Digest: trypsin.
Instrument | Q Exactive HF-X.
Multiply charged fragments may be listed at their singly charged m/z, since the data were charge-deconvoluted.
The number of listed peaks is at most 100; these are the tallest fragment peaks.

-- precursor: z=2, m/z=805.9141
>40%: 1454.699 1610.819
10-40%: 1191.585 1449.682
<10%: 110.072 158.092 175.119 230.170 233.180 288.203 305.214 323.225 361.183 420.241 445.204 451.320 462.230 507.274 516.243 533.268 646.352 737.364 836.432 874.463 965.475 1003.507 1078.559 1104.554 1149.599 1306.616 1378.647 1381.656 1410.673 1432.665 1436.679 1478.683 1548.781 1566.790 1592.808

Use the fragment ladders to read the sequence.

With m/z 805.9141 and charge 2+, the precursor has a neutral mass of 1609.814 Da.

The y ladder begins at 19.018 (water plus a proton) and is read from the C-terminus:
y1 175.119: +156.101 = R
y? 361.183: +186.064 = possibly W, or A + D, or E + G
y? 462.230: +101.047 = T
y? 533.268: +71.038 = A
y? 646.352: +113.084 = L/I
y? 874.463: +228.111 = possibly D + L/I, or E + V, or M + P
y? 1003.507: +129.044 = E
y? 1104.554: +101.047 = T
y? 1191.585: +87.031 = S
Last y ion to MH+: 419.24 = D with the terminal +304.21

Here is the b series, read from the N-terminus and starting from a proton (1.007):
b1 420.241: +419.234 = D with the terminal +304.21
b2 507.274: +87.033 = S
b4 737.364: +230.090 = possibly E + T, or M + V
b5 836.432: +99.068 = V
b6 965.475: +129.043 = E
b7 1078.559: +113.084 = L/I
b8 1149.599: +71.040 = A

Together the steps give (+304.21)-DSTEVELAT[186.064 Da]R, with each open stretch written as its mass. L = Leu or Ile.

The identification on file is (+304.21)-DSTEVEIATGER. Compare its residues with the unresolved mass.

186.064 Da is GE, whose residues add up to 186.064.
Calculated mass 1609.812 Da; observed 1609.814 Da.

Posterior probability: 99%
Peak annotations: 1610.819 (prec), 1191.585 (y11), 175.119 (y1), 965.475 (b6), 420.241 (b1), 646.352 (y6), 737.364 (b4), 874.463 (y8), 836.432 (b5), 1078.559 (b7), 305.214 (intact tag), 1104.554 (y10), 533.268 (y5), 1149.599 (b8), 1003.507 (y9), 445.204 (y4-NH3), 158.092 (y1-NH3), 507.274 (b2), 462.230 (y4), 516.243 (y5-NH3), 361.183 (y3)